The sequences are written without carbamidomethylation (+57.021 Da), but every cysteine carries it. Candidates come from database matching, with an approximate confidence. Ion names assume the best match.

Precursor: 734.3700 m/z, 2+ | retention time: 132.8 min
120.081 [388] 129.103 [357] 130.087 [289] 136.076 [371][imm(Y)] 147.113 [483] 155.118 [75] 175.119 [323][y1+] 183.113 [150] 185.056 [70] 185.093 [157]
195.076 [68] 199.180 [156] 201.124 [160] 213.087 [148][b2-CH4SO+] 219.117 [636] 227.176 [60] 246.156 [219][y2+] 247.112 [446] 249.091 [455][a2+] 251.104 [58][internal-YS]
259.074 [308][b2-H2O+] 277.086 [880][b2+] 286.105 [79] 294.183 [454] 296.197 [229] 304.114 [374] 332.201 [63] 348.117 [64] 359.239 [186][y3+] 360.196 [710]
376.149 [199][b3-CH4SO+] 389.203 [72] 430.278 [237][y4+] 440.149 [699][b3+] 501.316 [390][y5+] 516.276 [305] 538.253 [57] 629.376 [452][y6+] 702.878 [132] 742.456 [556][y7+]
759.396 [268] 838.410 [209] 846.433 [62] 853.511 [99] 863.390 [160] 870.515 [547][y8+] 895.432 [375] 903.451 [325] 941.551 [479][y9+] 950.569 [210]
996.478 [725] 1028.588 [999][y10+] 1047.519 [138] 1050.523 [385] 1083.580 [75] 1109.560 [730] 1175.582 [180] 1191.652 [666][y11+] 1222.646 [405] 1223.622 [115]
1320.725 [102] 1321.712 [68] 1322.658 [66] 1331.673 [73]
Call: M[Oxidation]EYSAQLQAALAR
Est. probability: 0.99
Monoisotopic mass: 1466.7188 Da
Cleavages seen: 11 of 12
Source protein: Tyrosine-protein phosphatase non-receptor type 14 (PTPN14, Q15678)

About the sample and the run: The sample comes from Homo sapiens. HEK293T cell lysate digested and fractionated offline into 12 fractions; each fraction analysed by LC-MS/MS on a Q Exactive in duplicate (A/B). Experimental condition: strain: HEK293T; material: cells; method: Q Exactive, data-dependent MS/MS. Protein digestion was performed with trypsin. Precursor fragmentation: HCD.